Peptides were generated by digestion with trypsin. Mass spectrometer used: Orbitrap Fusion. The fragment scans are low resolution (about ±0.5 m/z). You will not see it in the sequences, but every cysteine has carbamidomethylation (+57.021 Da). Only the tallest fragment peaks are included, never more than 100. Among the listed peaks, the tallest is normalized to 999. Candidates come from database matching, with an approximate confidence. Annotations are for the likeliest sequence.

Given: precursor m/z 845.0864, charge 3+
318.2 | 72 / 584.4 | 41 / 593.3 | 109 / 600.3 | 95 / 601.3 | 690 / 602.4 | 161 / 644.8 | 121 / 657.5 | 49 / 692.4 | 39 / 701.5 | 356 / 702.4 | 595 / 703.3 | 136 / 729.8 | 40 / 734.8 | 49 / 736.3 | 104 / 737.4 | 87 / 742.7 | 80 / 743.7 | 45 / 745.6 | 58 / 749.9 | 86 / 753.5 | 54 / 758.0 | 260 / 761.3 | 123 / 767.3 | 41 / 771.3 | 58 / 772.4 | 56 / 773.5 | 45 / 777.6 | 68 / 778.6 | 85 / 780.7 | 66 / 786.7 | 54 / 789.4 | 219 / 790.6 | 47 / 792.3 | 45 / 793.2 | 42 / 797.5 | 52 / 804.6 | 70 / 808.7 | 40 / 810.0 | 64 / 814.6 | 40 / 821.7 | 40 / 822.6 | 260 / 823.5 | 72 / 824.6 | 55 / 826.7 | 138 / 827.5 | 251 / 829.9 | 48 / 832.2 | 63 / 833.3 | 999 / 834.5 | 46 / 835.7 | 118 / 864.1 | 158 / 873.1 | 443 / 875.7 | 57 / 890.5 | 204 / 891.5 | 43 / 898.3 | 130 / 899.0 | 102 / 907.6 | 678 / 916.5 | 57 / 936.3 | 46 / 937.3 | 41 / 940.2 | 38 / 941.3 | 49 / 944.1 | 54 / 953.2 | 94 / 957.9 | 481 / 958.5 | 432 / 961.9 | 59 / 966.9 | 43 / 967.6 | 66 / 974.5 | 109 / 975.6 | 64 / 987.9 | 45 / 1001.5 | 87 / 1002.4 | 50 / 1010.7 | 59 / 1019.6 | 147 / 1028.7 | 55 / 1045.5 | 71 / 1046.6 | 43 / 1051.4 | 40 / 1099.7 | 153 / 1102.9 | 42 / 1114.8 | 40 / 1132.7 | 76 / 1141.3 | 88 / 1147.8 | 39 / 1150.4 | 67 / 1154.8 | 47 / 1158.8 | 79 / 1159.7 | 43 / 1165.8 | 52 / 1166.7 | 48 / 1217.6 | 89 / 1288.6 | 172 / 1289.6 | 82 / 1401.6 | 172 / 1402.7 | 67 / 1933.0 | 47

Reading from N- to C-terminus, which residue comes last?
Lysine, symbol K.

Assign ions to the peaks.
318.2 → y3+
584.4 → y6-NH3+
593.3 → b6+
600.3 → b13-H2O++
601.3 → y6+
602.4 → y6+ isotope
644.8 → b14++
692.4 → b15-H2O++
701.5 → b15++
702.4 → y7+
703.3 → y7+ isotope
758.0 → b16++
789.4 → y8+
790.6 → y8+ isotope
822.6 → b17++
864.1 → b18-H2O++
873.1 → b18++
890.5 → y9+
891.5 → y9+ isotope
907.6 → b19-H2O++
916.5 → b19++
957.9 → b20-H2O++
974.5 → b10+
975.6 → b10+ isotope
1001.5 → y10-H2O+
1002.4 → y10-H2O+ isotope
1019.6 → y10+
1028.7 → y21++
1045.5 → b11+
1046.6 → b11+ isotope
1099.7 → b23-H2O++
1132.7 → y11+
1165.8 → b24++
1217.6 → b13+
1288.6 → b14+
1289.6 → b14+ isotope
1401.6 → b15+
1402.7 → b15+ isotope
1933.0 → b20+

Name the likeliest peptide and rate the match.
{"SEGGFDPNAVATAAILETSTPSVNGK": 0.99}